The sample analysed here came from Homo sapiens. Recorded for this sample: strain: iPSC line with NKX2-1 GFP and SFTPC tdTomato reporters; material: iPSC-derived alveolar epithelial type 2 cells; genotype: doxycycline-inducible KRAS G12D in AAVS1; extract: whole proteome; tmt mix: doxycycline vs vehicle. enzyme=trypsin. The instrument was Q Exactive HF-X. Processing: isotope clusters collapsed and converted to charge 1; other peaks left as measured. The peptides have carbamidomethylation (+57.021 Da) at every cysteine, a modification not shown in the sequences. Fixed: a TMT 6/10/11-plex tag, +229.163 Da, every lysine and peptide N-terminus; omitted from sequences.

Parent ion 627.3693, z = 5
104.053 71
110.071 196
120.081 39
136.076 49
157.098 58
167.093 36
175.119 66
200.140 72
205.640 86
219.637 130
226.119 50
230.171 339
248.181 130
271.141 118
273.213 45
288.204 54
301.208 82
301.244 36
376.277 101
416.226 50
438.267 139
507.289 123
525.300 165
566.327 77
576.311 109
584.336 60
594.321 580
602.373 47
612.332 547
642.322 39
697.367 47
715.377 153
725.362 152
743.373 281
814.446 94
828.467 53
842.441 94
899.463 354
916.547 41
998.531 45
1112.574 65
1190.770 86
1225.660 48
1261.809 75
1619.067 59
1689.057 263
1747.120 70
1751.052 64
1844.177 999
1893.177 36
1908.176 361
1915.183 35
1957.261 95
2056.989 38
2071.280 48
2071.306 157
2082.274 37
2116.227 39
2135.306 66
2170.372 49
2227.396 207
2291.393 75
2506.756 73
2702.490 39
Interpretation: AHSSMVGVNLPQKAGGFLM(+15.99)KK
Probability correct: 0.99
Chemical formula: C129[13C]16H242N32[15N]4O35S2
Theoretical neutral mass: 3131.8123 Da
Backbone bonds with an ion: 11 of 20
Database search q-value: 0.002
From protein: Phosphoglycerate kinase 1 (PGK1, P00558)
Residues: 172-192
Species: Homo sapiens
Residues whose order the peaks leave open: P11-K20
Assignments: 1844.177 is y11-CH4SO, 594.321 is b4-H2O, 612.332 is b4, 1908.176 is y11, 899.463 is b7, 230.171 is intact tag, 743.373 is b5, 2227.396 is y15-CH4SO, 110.071 is imm. H, 525.300 is b3, 2071.306 is y13-CH4SO, 715.377 is a5, 725.362 is b5-H2O, 438.267 is b2, 219.637 is b2++, 507.289 is b3-H2O, 271.141 is int. GVN, 376.277 is y1, 1957.261 is y12-CH4SO, 842.441 is b6, 814.446 is a6, 1190.770 is y7-CH4SO, 301.208 is b1, 2291.393 is y15, 1261.809 is y8-CH4SO, 104.053 is imm. M, 1747.120 is y10-CH4SO, 2135.306 is y13, 1112.574 is b9, 584.336 is a4, 1619.067 is y9-CH4SO, 157.098 is int. VG, 226.119 is int. PQ, 2170.372 is y14-CH4SO, 1225.660 is b10, 998.531 is b8, 273.213 is a1, 120.081 is imm. F